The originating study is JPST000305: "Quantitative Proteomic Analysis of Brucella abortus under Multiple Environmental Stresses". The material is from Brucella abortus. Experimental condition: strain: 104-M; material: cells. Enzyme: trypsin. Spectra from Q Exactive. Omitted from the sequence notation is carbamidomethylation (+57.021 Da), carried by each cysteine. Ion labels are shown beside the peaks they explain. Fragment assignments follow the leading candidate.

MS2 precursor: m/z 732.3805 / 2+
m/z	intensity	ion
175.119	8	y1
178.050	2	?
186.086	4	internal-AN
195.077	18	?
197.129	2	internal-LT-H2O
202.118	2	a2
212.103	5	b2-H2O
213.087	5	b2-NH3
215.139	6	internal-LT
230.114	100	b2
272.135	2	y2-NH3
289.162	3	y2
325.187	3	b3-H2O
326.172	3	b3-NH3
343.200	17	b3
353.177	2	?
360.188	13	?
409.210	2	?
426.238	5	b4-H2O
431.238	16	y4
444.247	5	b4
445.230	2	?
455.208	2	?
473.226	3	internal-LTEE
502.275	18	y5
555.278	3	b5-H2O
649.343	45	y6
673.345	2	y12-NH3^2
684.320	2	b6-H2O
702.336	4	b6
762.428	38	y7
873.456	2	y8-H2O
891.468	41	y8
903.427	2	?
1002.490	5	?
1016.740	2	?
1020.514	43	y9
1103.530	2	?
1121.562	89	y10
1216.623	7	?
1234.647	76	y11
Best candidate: TQLTEEIFAAANR (confidence 0.99)
Modified residues: none; Chemical formula: C63H102N18O22; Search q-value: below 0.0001; Precursor neutral mass: 1462.746 Da